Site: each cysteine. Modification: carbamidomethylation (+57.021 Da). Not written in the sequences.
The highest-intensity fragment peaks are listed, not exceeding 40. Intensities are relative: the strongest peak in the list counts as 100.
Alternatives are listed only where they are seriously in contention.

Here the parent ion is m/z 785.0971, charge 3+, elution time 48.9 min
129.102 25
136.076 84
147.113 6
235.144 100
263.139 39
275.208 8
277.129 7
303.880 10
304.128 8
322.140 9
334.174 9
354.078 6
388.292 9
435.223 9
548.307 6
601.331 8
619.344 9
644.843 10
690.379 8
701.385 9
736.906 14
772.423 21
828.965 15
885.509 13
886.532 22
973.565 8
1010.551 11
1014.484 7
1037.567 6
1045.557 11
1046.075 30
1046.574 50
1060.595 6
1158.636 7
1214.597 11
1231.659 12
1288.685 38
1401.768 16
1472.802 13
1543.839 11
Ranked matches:
1) YVASYLLAALGGNSSPSAKDIKK: 0.99
Modifications: none; Elemental formula: C106H173N27O33; Monoisotopic mass: 2352.2689 Da; Precursor mass error: +0.2 ppm; Bonds covered: 15 of 22; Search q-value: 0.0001; Protein match: Large ribosomal subunit protein P2 (RPLP2, P05387); Position in protein: 3-25; Protein's organism: Homo sapiens; Measured neutral mass: 2352.269 Da
Fragment ions: y1 = 147.113, y2 = 275.208, y3 = 388.292, y8 = 886.532, y9 = 973.565, y10 = 1060.595, y12 = 1231.659, y13 = 1288.685, y13^2+ = 644.843, y14 = 1401.768, y14^2+ = 701.385, y15 = 1472.802, y15^2+ = 736.906, y16 = 1543.839, y16^2+ = 772.423, y17^2+ = 828.965, y18^2+ = 885.509, y20^2+ = 1010.551, y21^2+ = 1046.075, b2 = 263.139, b3 = 334.174, y1-H2O = 129.102, y21-NH3^2+ = 1037.567, a2 = 235.144, ASY-H2O internal = 304.128, ASY internal = 322.140, ASYL internal = 435.223, imm. Y = 136.076, y21^2+ 13C = 1046.574

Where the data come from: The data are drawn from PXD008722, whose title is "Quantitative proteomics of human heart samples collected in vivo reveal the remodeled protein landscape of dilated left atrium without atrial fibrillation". Taxonomy: Homo sapiens. Conditions of this sample: material: right atrium biopsy; clinical group: mitral valve regurgitation; fraction: 8. Digested with trypsin. Tandem mass spectra were obtained on Q Exactive by means of HCD fragmentation.